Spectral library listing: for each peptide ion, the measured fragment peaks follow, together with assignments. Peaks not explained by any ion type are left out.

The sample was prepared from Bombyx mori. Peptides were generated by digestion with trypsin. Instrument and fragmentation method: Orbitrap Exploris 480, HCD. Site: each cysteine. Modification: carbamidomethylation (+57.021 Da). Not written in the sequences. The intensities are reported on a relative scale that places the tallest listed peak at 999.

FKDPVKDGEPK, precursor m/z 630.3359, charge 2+
147.113 223 y(1)
169.134 134 internal PV-28
197.129 192 internal PV
226.156 149 y(2)-18
244.132 102 internal KD
244.166 816 y(2)
276.172 359 b(2)
373.188 77 b(3)-18
391.199 507 b(3)
435.242 167 y(8)(2+)
440.252 107 internal KDPV
492.755 98 y(9)(2+)
545.257 139 y(5)
556.804 138 y(10)(2+)
626.316 358 internal PVKDGE
673.353 168 y(6)
772.423 67 y(7)
851.465 85 y(8)-18
869.475 999 y(8)
984.503 606 y(9)
1016.509 263 b(9)
Probability: 0.99